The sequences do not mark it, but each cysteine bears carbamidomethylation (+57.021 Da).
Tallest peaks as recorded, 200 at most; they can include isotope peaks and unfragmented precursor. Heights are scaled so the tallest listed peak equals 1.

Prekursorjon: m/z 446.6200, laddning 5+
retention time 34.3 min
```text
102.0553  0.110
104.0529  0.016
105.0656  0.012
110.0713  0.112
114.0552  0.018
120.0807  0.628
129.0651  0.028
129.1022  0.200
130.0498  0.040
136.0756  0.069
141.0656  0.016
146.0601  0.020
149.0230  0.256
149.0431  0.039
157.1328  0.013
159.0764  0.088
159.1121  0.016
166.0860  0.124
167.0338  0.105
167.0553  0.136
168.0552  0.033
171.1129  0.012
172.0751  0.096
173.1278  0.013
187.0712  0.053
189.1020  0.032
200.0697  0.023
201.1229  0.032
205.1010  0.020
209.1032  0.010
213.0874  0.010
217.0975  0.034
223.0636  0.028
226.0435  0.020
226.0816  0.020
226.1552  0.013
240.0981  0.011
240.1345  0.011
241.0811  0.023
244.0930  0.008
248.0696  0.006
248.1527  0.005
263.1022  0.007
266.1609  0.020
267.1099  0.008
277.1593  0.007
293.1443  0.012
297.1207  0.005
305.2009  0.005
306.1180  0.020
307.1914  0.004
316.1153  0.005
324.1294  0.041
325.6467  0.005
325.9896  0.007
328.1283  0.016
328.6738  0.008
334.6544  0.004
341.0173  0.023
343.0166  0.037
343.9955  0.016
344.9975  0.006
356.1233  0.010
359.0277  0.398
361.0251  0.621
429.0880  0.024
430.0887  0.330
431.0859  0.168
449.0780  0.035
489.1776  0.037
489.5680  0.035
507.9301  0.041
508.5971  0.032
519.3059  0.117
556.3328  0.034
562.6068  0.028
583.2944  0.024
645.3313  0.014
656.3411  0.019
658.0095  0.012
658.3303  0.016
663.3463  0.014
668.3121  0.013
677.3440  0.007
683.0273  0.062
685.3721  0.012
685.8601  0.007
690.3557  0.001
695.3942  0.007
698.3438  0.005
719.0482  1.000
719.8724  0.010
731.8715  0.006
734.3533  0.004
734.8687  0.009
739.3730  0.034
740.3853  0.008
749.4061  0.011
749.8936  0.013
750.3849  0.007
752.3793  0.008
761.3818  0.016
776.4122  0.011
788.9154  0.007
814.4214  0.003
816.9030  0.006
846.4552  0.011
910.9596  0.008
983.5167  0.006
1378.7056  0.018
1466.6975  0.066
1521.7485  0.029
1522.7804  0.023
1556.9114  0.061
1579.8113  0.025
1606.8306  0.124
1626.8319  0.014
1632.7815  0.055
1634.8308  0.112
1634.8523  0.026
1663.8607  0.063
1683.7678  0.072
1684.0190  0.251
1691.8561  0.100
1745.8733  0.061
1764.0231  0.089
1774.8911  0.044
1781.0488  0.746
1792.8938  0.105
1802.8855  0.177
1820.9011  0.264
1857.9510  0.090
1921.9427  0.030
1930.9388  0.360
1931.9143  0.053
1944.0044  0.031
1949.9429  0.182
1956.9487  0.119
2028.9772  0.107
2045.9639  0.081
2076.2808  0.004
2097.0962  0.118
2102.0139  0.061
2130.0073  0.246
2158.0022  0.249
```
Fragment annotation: {"166.0860": "y1 +F", "187.0712": "b2 +DA", "324.1294": "b3 +H", "334.6544": "b6²⁺ +KSE", "1521.7485": "b13", "761.3818": "b13²⁺", "1634.8308": "b14 +L", "1691.8561": "b15 +G", "1820.9011": "b16 +E", "910.9596": "b16²⁺", "1949.9429": "b17 +E", "263.1022": "y2-NH3", "306.1180": "b3-H2O", "325.6467": "b6-H2O²⁺", "752.3793": "b13-H2O²⁺", "1802.8855": "b16-H2O", "2045.9639": "b18-H2O", "159.0764": "a2", "1663.8607": "a15", "1921.9427": "a17", "316.1153": "internal GEE", "102.0553": "imm E", "110.0713": "imm H", "120.0807": "imm F"}
Possible sequences:
- DAHKSEVAHRFKDLGEENF - 0.99
Modified residues: none; Molecular formula: C97H145N29O32; Precursor mass error: +1.2 ppm; Explained intensity: 22%; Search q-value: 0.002; Protein match: Albumin (ALB, P02768); Position in protein: 25-43; Protein's organism: Homo sapiens

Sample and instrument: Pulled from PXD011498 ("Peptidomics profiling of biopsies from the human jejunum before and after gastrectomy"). The sample comes from Homo sapiens. The sample: material: jejunum biopsy tissue; extract: peptides, guanidine HCl homogenate, acetonitrile precipitation, HLB solid phase extraction, reduced and alkylated. Sample preparation did not include digestion with a protease. MS instrument: Q Exactive.